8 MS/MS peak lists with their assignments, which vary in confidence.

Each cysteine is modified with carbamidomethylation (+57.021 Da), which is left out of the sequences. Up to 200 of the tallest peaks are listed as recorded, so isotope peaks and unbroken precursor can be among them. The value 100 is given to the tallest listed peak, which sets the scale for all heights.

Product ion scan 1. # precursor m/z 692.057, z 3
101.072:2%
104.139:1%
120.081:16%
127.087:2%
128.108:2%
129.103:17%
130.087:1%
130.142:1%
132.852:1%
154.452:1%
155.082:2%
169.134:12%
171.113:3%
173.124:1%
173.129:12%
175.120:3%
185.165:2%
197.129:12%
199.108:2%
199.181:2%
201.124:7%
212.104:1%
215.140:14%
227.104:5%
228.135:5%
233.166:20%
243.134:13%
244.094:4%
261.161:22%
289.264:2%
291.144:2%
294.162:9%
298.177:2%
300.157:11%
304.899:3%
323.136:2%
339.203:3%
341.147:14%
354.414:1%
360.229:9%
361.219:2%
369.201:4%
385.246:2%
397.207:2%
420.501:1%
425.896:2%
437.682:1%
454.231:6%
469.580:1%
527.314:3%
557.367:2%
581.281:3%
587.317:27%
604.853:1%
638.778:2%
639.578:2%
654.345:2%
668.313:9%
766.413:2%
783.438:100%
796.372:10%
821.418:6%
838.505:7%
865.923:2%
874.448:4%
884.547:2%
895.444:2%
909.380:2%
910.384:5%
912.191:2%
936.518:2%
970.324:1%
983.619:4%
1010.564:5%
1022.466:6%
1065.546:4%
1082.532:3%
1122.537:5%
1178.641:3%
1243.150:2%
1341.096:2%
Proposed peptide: LEGLKPLSPENLPVPEVSR
Conf.: near certain, 99%
Intensity explained: 44% | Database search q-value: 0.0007
Assigned peaks: 175.120 -> y1, 361.219 -> y3, 587.317 -> y5, 294.162 -> y5++, 783.438 -> y7, 1010.564 -> y9, 243.134 -> b2, 300.157 -> b3, 838.505 -> b8, 1178.641 -> b11, 766.413 -> y7-NH3, 215.140 -> a2, 298.177 -> PLS internal, 323.136 -> PEN-H2O internal, 341.147 -> PEN internal, 454.231 -> PENL internal

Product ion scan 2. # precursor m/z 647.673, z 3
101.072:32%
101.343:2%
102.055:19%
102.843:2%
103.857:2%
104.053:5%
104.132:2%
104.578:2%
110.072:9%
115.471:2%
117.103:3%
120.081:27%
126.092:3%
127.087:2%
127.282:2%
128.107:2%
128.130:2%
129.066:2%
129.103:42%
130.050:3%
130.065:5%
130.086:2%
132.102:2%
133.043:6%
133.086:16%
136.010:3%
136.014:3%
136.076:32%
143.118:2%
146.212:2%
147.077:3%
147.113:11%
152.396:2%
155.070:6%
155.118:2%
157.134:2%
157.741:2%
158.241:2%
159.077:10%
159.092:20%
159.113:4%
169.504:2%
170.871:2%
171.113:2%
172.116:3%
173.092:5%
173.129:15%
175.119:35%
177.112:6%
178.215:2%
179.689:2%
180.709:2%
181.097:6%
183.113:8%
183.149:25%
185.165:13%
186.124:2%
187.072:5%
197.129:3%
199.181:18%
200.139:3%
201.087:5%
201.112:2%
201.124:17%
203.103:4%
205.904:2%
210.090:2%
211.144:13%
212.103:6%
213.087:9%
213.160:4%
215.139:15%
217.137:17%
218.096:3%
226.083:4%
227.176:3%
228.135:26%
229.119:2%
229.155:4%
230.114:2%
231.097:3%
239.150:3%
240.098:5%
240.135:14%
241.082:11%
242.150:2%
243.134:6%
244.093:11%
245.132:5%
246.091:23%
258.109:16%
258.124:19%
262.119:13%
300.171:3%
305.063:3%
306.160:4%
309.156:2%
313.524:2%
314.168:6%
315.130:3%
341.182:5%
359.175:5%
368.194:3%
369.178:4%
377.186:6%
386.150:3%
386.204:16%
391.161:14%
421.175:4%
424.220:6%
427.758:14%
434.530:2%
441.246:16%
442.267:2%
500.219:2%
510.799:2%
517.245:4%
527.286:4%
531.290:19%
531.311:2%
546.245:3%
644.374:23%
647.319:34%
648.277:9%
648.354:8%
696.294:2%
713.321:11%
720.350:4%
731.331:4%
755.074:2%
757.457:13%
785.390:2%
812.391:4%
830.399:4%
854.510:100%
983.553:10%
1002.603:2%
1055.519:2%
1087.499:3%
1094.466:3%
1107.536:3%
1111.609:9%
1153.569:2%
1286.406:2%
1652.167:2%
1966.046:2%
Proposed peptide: QKNGDTSVQEPLLNLER
Conf.: near certain, 99%
Intensity explained: 30% | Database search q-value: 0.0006
Assigned peaks: 175.119 -> y1, 531.290 -> y4, 644.374 -> y5, 757.457 -> y6, 854.510 -> y7, 427.758 -> y7++, 983.553 -> y8, 1111.609 -> y9, 731.331 -> b7, 830.399 -> b8, 1087.499 -> b10, 239.150 -> b2-H2O, 240.135 -> b2-NH3, 120.081 -> b2-H2O++, 713.321 -> b7-H2O, 812.391 -> b8-H2O, 101.072 -> a1, 102.055 -> imm. E

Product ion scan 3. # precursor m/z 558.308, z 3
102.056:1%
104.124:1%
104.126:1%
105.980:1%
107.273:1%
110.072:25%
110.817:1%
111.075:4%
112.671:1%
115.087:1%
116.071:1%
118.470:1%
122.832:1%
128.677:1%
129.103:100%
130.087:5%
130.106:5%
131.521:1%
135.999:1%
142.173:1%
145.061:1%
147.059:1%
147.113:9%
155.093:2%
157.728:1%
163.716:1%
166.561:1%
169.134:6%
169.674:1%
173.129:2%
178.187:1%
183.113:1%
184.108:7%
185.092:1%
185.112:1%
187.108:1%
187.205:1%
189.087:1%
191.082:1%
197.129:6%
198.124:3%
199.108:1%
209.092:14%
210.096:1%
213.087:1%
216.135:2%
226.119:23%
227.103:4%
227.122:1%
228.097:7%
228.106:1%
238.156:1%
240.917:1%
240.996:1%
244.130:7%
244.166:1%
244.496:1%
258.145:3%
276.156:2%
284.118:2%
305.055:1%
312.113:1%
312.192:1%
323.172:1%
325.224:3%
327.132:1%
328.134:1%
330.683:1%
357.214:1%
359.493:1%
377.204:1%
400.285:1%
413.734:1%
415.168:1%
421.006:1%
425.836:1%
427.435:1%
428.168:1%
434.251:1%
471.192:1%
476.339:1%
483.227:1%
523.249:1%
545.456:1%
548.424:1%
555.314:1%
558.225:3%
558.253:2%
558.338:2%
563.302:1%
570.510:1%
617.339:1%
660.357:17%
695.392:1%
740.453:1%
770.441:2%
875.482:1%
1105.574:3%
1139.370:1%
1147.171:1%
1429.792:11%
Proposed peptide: DKPVKTESKPSVTEK
Conf.: near certain, 99%
Intensity explained: 62% | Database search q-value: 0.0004
Assigned peaks: 147.113 -> y1, 276.156 -> y2, 377.204 -> y3, 563.302 -> y5, 660.357 -> y6, 330.683 -> y6++, 875.482 -> y8, 1105.574 -> y10, 617.339 -> y11++, 1429.792 -> y13, 244.130 -> b2, 129.103 -> y1-H2O, 130.087 -> y1-NH3, 258.145 -> y2-H2O, 770.441 -> y7-H2O, 226.119 -> b2-H2O, 227.103 -> b2-NH3, 323.172 -> b3-H2O, 216.135 -> a2, 325.224 -> KPV internal, 555.314 -> PVKTE internal, 102.056 -> imm. E, 130.106 -> y1-H2O 13C, 227.122 -> b2-H2O 13C, 228.106 -> b2-NH3 13C

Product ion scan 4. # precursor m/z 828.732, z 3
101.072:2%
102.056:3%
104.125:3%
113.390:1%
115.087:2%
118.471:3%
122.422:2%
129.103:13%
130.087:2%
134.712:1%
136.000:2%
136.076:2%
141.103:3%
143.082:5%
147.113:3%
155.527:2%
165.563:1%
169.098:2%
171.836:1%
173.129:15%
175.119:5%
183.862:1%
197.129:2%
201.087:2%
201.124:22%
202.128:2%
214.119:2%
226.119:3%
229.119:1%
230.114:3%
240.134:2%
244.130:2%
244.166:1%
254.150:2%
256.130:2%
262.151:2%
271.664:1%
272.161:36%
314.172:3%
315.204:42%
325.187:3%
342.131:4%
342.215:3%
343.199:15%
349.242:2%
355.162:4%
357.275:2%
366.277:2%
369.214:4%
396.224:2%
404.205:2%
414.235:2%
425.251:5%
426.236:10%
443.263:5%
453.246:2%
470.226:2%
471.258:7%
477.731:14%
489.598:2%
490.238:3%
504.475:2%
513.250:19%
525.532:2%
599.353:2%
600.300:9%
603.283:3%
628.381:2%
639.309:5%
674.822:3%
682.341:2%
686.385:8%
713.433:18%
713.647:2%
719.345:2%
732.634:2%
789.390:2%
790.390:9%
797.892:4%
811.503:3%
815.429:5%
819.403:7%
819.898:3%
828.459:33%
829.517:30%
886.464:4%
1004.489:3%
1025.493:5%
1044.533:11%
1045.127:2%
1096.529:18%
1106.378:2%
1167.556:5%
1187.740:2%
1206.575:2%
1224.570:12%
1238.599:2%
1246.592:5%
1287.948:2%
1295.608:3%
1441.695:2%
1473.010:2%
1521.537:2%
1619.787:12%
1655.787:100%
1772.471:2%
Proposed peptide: KAAAEEPQEAAAASDGTAESGVQPAK
Conf.: near certain, 99%
Intensity explained: 37% | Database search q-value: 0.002
Assigned peaks: 147.113 -> y1, 315.204 -> y3, 443.263 -> y4, 599.353 -> y6, 686.385 -> y7, 815.429 -> y8, 886.464 -> y9, 1044.533 -> y11, 1246.592 -> y13, 342.215 -> b4, 471.258 -> b5, 600.300 -> b6, 477.731 -> b9++, 1025.493 -> b10, 513.250 -> b10++, 1096.529 -> b11, 1238.599 -> b13, 129.103 -> y1-H2O, 130.087 -> y1-NH3, 201.124 -> y2-NH3, 425.251 -> y4-H2O, 426.236 -> y4-NH3, 1441.695 -> y16-H2O, 254.150 -> b3-NH3, 325.187 -> b4-NH3, 453.246 -> b5-H2O, 404.205 -> b8-H2O++, 214.119 -> AAA internal, 226.119 -> SGV-H2O internal, 230.114 -> AAS internal, 244.130 -> SGV internal, 355.162 -> EPQ internal, 396.224 -> VQPA internal, 101.072 -> imm. Q, 102.056 -> imm. E, 202.128 -> y2-NH3 13C

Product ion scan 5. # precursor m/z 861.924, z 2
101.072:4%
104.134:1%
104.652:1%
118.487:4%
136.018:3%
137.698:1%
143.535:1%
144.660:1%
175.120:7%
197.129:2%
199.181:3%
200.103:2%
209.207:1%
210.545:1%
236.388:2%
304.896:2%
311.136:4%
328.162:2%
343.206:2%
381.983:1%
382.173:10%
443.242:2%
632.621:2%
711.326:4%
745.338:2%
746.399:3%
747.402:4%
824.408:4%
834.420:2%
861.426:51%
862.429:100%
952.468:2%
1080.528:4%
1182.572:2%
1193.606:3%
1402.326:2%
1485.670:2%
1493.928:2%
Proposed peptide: QAQAMIQQLAAYCAR
Conf.: near certain, 99%
Intensity explained: 19% | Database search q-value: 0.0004
Assigned peaks: 175.120 -> y1, 711.326 -> y6, 824.408 -> y7, 952.468 -> y8, 1080.528 -> y9, 1193.606 -> y10, 200.103 -> b2, 328.162 -> b3, 311.136 -> b3-NH3, 382.173 -> b4-NH3, 101.072 -> a1

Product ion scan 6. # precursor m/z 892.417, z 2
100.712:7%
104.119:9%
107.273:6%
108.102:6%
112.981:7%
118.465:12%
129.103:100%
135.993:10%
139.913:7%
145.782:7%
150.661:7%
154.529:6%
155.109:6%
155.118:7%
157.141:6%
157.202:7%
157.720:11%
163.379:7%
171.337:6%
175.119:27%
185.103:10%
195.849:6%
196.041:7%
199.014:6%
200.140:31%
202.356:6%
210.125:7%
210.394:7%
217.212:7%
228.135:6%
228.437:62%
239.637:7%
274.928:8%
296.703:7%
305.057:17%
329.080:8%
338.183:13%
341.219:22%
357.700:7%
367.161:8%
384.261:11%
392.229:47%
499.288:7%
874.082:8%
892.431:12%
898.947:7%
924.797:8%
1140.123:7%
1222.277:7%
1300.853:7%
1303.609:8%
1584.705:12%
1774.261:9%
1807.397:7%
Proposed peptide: AKALDQSDNDMSAVYR
Conf.: very likely, 90%
Intensity explained: 15% | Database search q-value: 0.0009
Assigned peaks: 175.119 -> y1, 338.183 -> y2, 1584.705 -> y14, 200.140 -> b2, 384.261 -> b4, 499.288 -> b5

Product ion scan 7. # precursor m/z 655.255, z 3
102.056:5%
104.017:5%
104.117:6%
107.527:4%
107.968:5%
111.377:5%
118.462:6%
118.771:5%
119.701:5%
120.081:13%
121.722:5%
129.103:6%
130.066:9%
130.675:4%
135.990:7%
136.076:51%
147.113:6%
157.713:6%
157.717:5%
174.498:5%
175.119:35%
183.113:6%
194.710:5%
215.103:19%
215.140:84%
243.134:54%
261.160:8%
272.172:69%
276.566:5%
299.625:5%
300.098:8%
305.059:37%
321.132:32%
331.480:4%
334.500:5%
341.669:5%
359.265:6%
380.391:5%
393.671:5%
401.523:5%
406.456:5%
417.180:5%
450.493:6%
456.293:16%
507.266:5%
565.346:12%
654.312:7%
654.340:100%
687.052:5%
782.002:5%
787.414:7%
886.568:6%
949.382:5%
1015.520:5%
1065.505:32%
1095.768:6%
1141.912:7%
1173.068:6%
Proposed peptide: no reliable match

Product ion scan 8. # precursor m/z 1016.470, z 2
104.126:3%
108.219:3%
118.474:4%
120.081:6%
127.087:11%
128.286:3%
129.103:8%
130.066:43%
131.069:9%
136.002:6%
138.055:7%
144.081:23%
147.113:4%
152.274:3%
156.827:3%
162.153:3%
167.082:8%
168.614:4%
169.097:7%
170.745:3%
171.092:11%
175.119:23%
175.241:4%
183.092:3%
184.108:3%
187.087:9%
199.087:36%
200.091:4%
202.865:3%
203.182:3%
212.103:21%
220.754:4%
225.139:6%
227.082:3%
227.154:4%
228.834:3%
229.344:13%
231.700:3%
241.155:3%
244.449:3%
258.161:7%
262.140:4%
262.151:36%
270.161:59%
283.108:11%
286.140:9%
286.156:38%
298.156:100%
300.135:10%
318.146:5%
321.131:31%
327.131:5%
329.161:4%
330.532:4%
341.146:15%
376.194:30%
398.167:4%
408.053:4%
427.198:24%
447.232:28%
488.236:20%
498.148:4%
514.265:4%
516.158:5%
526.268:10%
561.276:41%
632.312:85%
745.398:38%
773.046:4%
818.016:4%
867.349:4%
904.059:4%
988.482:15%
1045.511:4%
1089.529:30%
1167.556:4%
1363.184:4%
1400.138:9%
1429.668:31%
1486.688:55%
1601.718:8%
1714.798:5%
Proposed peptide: no confident match

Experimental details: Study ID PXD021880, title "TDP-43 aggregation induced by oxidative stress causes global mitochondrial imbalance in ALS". Origin (species): Mus musculus. enzyme=trypsin. Analysis was carried out on Q Exactive HF. Where isotope peaks gave a fragment's charge, it was converted to its singly charged m/z.